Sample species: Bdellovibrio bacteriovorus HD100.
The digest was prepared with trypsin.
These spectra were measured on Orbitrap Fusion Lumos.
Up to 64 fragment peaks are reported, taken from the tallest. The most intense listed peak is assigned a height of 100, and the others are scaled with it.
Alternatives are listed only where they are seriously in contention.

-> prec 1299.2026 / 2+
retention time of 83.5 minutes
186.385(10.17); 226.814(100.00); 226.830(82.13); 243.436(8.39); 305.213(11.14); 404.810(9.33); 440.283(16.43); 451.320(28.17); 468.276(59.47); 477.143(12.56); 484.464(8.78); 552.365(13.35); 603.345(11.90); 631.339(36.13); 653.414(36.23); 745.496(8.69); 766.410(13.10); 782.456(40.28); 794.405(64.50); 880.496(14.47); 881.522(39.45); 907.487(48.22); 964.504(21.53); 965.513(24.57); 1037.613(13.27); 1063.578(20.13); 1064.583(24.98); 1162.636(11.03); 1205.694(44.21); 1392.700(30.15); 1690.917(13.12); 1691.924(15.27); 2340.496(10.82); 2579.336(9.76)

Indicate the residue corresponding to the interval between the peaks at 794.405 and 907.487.
The separation is 113.082, consistent with leucine or isoleucine (L/I) at residue mass 113.084.

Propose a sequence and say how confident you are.
[TMTpro]-YYYIGVVDDPAGVVETTK[TMTpro], 99%

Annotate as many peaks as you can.
intact tag	305.213
a1	440.283
y1	451.320
b1	468.276
y2	552.365
b2	631.339
y3	653.414
a3	766.410
y4	782.456
b3	794.405
y5	881.522
b4	907.487
b5	964.504
b5 13C	965.513
y7	1037.613
b6	1063.578
b6 13C	1064.583
b7	1162.636
y9	1205.694
b9	1392.700
y14	1690.917
y14 13C	1691.924

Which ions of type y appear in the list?
y1, y2, y3, y4, y5, y7, y9 and y14.

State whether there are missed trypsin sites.
Missed cleavages: none.